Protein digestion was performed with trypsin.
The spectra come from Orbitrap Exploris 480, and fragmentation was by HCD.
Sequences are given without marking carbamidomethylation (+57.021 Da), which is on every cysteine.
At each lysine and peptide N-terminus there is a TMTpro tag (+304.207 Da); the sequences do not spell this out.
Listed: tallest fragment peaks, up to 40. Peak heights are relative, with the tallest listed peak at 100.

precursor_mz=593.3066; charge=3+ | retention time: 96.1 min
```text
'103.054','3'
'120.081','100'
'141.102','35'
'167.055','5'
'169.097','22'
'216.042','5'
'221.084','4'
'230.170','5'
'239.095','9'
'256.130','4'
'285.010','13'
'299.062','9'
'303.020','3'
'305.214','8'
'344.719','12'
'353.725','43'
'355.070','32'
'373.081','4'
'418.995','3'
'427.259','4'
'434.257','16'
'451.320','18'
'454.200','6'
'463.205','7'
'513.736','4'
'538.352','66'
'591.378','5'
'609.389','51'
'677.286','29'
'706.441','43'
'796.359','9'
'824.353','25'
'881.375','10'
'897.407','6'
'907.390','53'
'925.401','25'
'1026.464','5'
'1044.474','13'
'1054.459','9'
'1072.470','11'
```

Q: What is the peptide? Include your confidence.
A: EY(+79.97)FTFPASK (confidence 99%)

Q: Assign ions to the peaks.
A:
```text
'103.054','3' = unassigned
'120.081','100' = imm. F
'141.102','35' = internal PA-CO
'167.055','5' = unassigned
'169.097','22' = internal PA
'216.042','5' = imm. Y(ph)
'221.084','4' = unassigned
'230.170','5' = unassigned
'239.095','9' = unassigned
'256.130','4' = internal PAS
'285.010','13' = unassigned
'299.062','9' = unassigned
'303.020','3' = unassigned
'305.214','8' = cleaved tag
'344.719','12' = y4-H2O++
'353.725','43' = y4++
'355.070','32' = unassigned
'373.081','4' = unassigned
'418.995','3' = unassigned
'427.259','4' = y5++
'434.257','16' = b1
'451.320','18' = y1
'454.200','6' = unassigned
'463.205','7' = unassigned
'513.736','4' = unassigned
'538.352','66' = y2
'591.378','5' = y3-H2O
'609.389','51' = y3
'677.286','29' = b2
'706.441','43' = y4
'796.359','9' = a3
'824.353','25' = b3
'881.375','10' = unassigned
'897.407','6' = a4
'907.390','53' = b4-H2O
'925.401','25' = b4
'1026.464','5' = unassigned
'1044.474','13' = a5
'1054.459','9' = b5-H2O
'1072.470','11' = b5
```

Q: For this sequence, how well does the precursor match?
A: Calculated m/z 593.3068 implies an error of -0.3 ppm.